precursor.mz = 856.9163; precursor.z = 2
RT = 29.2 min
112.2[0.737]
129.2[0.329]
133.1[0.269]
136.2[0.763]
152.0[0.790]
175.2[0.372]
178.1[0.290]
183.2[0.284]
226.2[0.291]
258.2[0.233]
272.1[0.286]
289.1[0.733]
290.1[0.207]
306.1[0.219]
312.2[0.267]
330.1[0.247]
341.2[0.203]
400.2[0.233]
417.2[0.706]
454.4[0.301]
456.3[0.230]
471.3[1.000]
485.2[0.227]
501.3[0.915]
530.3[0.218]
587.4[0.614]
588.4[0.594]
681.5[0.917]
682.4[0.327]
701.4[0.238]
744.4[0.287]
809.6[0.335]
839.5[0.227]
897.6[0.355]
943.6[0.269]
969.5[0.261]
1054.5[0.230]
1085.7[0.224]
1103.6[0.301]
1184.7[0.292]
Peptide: QSGISHC[Carbamidomethyl]GALDMPALR
Confidence in the match: 90%
Modifications: carbamidomethylation on C7 | Molecular formula: C70H117N23O23S2 | Calculated monoisotopic mass: 1711.8134 Da | Mass error: +2.7 ppm | Matched intensity: 14% | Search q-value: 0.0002 | Measured neutral mass: 1711.818 Da | Order not shown by the fragments: Q1-H6, G8-D11, M12-L15
Labelled peaks:
| m/z | ion |
|---|---|
| 175.2 | y1 |
| 341.2 | y3-H2O |
| 456.3 | y4 or b5-NH3 |
| 587.4 | y5 |
| 943.6 | y9 |
| 1085.7 | y10-H2O |
| 1103.6 | y10 |

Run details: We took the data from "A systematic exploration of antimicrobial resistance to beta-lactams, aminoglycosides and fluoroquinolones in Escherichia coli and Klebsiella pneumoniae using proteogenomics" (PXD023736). Sampled organism(s): Escherichia coli. Experimental condition: material: cell pellet; medium: Mueller-Hinton II broth; time: overnight culture. The proteins were cleaved with trypsin. Instrument and fragmentation method: Orbitrap Fusion Lumos, HCD. Low-resolution MS/MS; allow 0.5 m/z on fragment masses.